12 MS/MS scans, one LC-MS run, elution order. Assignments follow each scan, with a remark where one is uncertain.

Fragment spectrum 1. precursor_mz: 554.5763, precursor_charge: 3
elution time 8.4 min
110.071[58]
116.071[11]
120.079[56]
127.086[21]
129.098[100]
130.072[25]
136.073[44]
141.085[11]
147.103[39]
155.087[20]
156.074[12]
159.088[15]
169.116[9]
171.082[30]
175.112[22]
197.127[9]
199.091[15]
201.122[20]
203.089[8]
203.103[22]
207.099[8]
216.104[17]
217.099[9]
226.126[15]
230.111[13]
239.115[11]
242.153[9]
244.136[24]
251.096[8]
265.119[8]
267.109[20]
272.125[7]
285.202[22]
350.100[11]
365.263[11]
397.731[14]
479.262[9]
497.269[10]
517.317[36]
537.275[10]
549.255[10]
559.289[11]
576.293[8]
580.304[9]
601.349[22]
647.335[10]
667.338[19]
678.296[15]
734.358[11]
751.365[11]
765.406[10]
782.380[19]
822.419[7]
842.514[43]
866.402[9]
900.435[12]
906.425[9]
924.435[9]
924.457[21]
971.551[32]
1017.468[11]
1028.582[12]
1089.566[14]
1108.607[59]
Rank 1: SM(ox)DLSGTSDGNTANFK as its M+1 isotope - 65%
Ions assigned: [(120.079, "imm F"), (350.100, "b3"), (479.262, "y4"), (580.304, "y5"), (734.358, "y7-NH3"), (751.365, "y7"), (866.402, "y8")]

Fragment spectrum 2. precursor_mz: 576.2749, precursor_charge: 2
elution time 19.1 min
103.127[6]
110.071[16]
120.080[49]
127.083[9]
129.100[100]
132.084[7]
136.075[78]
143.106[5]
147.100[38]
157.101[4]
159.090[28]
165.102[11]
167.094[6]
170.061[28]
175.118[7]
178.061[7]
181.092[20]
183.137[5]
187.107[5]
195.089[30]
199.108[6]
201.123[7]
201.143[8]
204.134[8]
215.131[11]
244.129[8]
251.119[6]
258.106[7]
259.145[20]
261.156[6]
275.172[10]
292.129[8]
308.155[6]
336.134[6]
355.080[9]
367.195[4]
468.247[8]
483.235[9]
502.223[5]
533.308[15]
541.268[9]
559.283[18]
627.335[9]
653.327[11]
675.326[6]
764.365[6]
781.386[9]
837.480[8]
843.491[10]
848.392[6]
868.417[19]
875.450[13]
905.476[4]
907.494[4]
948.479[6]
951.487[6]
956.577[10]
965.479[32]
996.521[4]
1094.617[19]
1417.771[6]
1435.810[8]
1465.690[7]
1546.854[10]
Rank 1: WPSQGQTYGK - 99%
PTMs: none
Ions assigned: [(136.075, "imm Y"), (159.090, "imm W"), (187.107, "y2-NH3"), (204.134, "y2"), (367.195, "y3"), (468.247, "y4"), (483.235, "y9^2"), (653.327, "y6"), (764.365, "y7-NH3"), (781.386, "y7"), (868.417, "y8"), (965.479, "y9")]

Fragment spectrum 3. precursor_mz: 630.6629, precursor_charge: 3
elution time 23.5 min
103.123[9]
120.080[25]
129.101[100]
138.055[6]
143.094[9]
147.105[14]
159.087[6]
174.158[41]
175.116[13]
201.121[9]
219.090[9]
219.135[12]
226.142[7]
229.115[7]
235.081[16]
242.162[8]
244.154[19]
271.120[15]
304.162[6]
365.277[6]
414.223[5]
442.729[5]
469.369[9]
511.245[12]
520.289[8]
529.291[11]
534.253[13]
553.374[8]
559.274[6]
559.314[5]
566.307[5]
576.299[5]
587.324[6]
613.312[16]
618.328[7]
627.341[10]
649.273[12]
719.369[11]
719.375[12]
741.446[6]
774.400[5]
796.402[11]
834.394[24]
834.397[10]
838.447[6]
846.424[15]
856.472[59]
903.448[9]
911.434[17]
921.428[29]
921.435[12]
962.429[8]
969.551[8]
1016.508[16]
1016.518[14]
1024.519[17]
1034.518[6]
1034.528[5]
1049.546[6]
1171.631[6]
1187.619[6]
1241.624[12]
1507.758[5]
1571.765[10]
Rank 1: no peptide assigned

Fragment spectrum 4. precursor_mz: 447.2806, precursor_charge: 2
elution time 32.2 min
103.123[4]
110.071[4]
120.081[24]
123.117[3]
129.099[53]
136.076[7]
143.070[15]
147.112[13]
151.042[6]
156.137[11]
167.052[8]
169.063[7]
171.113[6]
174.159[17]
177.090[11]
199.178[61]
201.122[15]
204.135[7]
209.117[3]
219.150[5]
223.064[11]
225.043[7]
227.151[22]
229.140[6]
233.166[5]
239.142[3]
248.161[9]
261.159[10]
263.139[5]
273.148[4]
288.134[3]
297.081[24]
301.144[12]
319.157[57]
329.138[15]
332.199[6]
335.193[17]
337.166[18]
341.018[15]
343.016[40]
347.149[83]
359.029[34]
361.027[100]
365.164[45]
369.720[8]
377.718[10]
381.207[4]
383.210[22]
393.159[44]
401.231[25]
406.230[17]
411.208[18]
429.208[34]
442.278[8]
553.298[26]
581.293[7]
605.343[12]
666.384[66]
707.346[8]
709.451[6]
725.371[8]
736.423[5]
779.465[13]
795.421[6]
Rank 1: IIIFASTK as its M+1 isotope - 99%
PTMs: none
Ions assigned: [(120.081, "imm F"), (147.112, "y1"), (199.178, "a2"), (248.161, "y2"), (332.199, "int(IFA)"), (335.193, "y3"), (406.230, "y4"), (553.298, "y5"), (666.384, "y6"), (779.465, "y7")]

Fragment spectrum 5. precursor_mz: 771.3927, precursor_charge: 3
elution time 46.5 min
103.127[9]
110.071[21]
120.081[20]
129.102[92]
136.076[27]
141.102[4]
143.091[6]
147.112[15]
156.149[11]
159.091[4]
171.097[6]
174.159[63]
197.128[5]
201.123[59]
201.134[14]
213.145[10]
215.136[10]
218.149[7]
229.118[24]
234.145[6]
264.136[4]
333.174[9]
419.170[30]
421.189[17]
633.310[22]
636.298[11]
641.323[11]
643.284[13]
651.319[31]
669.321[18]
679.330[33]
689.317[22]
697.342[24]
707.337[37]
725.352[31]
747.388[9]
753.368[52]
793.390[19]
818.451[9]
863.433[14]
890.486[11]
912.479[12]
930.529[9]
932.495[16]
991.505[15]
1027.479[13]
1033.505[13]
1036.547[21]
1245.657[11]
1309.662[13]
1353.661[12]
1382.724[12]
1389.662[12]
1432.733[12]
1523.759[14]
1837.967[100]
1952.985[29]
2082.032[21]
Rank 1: DLEEVNDLHSLDKDLLQDAK as its M+2 isotope - 98%
PTMs: none
Ions assigned: [(110.071, "imm H"), (129.102, "y1-H2O"), (147.112, "y1"), (201.123, "a2"), (218.149, "y2"), (229.118, "b2"), (333.174, "y3"), (912.479, "y16^2"), (930.529, "y8"), (1245.657, "y11"), (1382.724, "y12"), (1952.985, "y17"), (2082.032, "y18")]

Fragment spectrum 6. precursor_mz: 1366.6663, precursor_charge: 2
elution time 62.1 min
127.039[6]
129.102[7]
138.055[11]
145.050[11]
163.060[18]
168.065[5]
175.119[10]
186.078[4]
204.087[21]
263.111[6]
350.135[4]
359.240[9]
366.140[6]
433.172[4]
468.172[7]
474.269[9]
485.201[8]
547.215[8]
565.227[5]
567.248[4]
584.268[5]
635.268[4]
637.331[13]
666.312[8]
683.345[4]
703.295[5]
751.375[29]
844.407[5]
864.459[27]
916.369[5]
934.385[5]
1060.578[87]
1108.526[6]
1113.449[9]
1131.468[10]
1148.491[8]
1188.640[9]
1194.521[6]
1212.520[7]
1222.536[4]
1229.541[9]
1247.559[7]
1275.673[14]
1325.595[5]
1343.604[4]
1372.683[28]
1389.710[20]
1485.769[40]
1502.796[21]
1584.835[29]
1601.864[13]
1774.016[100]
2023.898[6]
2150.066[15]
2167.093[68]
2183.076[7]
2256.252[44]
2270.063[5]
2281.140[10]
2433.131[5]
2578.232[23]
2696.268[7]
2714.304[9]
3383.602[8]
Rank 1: DFSTNPN(-nh3)SADVVLNSQPVLNYDALR - 30%; alternatively DFSTNPNSADVVLN(-nh3)SQPVLNYDALR - 10%
Ions assigned (best match): [(175.119, "y1"), (350.135, "b3"), (359.240, "y3"), (433.172, "b4-H2O"), (468.172, "int(PN(-nh3)SAD)"), (474.269, "y4"), (547.215, "b5-H2O"), (565.227, "b5"), (637.331, "y5"), (751.375, "y6"), (864.459, "y7"), (1060.578, "y9"), (1113.449, "b11-H2O"), (1131.468, "b11"), (1188.640, "y10"), (1212.520, "b12-H2O"), (1275.673, "y11"), (1325.595, "b13-H2O"), (1343.604, "b13"), (1372.683, "y12-NH3"), (1389.710, "y12"), (1485.769, "y13-NH3"), (1502.796, "y13"), (1584.835, "y14-NH3"), (1601.864, "y14")]

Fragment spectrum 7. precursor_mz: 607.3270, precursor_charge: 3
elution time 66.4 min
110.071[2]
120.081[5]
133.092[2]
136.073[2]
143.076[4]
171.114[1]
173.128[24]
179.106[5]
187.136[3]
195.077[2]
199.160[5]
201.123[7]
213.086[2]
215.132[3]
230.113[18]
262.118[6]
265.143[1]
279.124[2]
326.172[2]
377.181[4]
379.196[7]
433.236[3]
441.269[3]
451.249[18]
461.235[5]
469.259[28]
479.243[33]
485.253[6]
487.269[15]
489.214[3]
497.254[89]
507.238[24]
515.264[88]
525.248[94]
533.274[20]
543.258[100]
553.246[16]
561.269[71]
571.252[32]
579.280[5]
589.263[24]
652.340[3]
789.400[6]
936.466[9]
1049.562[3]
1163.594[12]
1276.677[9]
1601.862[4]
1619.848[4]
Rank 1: SIETIINIFHQYSVR - 90%
PTMs: none
Ions assigned: [(110.071, "imm H"), (120.081, "imm F"), (136.073, "imm Y"), (173.128, "a2"), (201.123, "b2"), (652.340, "y5"), (789.400, "y6"), (936.466, "y7"), (1163.594, "y9"), (1276.677, "y10"), (1619.848, "y13")]

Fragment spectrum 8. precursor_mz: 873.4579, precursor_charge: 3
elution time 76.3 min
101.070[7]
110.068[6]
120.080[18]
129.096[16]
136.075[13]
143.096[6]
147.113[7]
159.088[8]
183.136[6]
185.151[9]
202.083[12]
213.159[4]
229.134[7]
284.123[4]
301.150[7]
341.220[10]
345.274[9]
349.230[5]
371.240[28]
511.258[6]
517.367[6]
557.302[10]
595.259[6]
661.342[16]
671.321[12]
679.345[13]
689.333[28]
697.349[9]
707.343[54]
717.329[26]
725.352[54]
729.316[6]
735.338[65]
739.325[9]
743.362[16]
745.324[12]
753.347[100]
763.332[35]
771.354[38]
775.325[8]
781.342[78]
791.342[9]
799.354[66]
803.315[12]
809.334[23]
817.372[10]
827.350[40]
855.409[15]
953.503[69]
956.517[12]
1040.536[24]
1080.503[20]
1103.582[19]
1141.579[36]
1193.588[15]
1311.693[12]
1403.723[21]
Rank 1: LVQFFSEGGDILAVTSPEGLADPVR as its M+1 isotope - 90%
PTMs: none
Ions assigned: [(101.070, "imm Q"), (120.080, "imm F"), (213.159, "b2"), (284.123, "int(PEG)"), (341.220, "b3"), (371.240, "y3"), (557.302, "y5"), (953.503, "y9"), (1040.536, "y10"), (1080.503, "b10"), (1141.579, "y11"), (1193.588, "b11"), (1311.693, "y13")]

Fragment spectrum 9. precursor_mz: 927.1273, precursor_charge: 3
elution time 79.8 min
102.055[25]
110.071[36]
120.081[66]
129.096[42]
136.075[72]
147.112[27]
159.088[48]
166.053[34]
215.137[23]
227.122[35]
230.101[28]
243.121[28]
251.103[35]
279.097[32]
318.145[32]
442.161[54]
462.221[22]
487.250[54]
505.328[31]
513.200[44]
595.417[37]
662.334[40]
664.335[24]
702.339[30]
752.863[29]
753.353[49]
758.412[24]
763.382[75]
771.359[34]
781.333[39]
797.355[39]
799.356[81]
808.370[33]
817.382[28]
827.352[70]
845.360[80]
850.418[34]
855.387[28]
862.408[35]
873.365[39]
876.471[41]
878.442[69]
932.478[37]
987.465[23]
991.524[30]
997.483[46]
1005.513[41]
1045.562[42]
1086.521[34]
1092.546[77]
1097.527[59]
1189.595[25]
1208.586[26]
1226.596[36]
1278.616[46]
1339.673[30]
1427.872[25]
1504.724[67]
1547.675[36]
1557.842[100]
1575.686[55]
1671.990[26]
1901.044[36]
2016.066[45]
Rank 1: unknown

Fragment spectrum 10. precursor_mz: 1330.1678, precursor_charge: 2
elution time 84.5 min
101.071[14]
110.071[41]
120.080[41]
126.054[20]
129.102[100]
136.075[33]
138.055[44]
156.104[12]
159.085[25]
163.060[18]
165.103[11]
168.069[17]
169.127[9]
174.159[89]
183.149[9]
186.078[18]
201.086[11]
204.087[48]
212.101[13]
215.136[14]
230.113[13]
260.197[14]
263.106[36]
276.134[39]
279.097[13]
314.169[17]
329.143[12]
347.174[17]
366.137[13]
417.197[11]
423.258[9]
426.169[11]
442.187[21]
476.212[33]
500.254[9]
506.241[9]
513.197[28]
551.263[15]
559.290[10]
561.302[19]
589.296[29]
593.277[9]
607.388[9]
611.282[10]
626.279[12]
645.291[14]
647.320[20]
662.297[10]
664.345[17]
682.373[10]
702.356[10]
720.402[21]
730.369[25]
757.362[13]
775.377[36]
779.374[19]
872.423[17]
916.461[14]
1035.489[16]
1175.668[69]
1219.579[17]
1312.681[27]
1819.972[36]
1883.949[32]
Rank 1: FQAELWPTSEFM(ox)PGTAELIAYLK as its M+1 isotope - 85%; alternatively FQAELWP(ox)TSEFMPGTAELIAYLK as its M+1 isotope - 5%
PTMs: oxidation on M12
Ions assigned (best match): [(101.071, "imm Q"), (120.080, "imm F"), (129.102, "y1-H2O"), (136.075, "imm Y"), (212.101, "int(GTA-H2O)"), (230.113, "int(GTA)"), (260.197, "y2"), (276.134, "b2"), (314.169, "int(AEL)"), (329.143, "int(QAE)"), (347.174, "b3"), (423.258, "y3"), (476.212, "b4"), (561.302, "a5"), (589.296, "b5"), (607.388, "y5"), (757.362, "b6-H2O"), (775.377, "b6"), (872.423, "b7"), (1175.668, "y11"), (1883.949, "y17")]

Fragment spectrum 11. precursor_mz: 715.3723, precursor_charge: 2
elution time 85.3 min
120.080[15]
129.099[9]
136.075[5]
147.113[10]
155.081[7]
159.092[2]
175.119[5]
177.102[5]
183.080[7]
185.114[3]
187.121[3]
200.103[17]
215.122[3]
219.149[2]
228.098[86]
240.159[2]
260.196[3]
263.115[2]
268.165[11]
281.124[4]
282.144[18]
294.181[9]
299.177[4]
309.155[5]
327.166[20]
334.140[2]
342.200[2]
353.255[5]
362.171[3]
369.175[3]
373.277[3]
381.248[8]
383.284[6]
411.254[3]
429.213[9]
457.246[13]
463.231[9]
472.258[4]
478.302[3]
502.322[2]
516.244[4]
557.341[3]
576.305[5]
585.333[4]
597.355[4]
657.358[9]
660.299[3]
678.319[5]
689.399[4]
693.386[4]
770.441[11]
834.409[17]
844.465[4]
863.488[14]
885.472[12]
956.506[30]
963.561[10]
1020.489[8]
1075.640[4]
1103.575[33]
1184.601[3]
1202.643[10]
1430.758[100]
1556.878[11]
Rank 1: (+26)-SNVFADLSLYFK - 75%
Ions assigned: [(120.080, "imm F"), (136.075, "imm Y"), (147.113, "y1"), (200.103, "a2"), (228.098, "b2"), (294.181, "y2"), (309.155, "b3-H2O"), (327.166, "b3"), (334.140, "int(FAD)"), (457.246, "y3"), (657.358, "y5"), (660.299, "b6"), (770.441, "y6"), (885.472, "y7"), (956.506, "y8"), (1103.575, "y9"), (1202.643, "y10")]

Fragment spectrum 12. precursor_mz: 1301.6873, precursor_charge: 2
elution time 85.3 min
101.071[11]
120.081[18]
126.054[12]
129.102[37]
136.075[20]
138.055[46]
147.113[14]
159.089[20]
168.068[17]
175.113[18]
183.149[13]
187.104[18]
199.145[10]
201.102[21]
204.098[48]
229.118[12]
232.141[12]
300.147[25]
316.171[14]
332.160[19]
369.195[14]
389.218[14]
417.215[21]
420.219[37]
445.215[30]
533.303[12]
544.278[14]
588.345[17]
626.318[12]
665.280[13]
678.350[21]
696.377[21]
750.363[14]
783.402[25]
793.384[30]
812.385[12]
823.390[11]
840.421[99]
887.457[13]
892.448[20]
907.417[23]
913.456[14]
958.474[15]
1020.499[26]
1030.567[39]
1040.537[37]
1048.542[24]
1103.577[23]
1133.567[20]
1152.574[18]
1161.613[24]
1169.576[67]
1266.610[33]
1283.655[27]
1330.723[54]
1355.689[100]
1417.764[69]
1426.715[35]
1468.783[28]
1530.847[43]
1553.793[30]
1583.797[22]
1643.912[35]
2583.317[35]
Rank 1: LDASYDLELLLGHLGVVDAFQQGK as its M+1 isotope - 99%
PTMs: none
Ions assigned: [(101.071, "imm Q"), (120.081, "imm F"), (129.102, "y1-H2O"), (136.075, "imm Y"), (147.113, "y1"), (187.104, "y2-NH3"), (229.118, "b2"), (665.280, "b6"), (678.350, "y6"), (793.384, "y7"), (892.448, "y8"), (907.417, "b8"), (1020.499, "b9"), (1048.542, "y10"), (1133.567, "b10"), (1161.613, "y11"), (1355.689, "y13"), (1468.783, "y14"), (1553.793, "b14")]

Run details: Digestion was done with trypsin.